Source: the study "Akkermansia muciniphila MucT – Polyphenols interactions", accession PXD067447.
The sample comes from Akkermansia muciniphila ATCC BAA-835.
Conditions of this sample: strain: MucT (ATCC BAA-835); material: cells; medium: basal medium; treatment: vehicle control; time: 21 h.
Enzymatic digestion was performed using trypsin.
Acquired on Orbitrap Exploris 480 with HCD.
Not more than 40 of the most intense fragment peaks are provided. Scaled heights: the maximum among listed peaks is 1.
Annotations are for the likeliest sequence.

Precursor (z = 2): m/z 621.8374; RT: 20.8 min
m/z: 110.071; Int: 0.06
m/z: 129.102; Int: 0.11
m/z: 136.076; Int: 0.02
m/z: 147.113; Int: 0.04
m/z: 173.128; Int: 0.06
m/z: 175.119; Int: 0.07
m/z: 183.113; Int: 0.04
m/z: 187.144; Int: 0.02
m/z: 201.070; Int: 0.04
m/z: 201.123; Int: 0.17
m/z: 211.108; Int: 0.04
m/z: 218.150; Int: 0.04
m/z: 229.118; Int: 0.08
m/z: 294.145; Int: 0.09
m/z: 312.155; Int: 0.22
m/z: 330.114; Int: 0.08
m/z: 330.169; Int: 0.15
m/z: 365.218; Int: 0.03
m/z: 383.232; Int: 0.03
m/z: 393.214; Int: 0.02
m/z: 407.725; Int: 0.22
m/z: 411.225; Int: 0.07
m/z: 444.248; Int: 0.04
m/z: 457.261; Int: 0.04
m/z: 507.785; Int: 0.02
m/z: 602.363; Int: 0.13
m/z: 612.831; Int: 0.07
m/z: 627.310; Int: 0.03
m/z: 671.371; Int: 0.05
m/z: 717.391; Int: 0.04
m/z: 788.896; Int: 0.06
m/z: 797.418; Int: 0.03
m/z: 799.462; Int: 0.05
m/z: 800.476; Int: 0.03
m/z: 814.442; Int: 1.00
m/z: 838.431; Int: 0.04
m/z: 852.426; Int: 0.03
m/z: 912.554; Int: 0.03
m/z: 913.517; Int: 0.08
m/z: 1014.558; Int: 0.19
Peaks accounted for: y1 147.113 | y7 814.442 | y7++ 407.725 | y8 913.517 | y8++ 457.261 | b2 201.123 | b3 330.169 | b6 671.371 | y1-H2O 129.102 | y7-NH3 797.418 | b2-H2O 183.113 | b3-H2O 312.155 | b4-H2O 411.225 | a2 173.128 | p-H2O++ 612.831 | internal VE-H2O 211.108 | internal VE 229.118
Top hit: TVEVEIDPRGK 0.70 or something unlisted 0.30
Precursor neutral mass: 1241.660 Da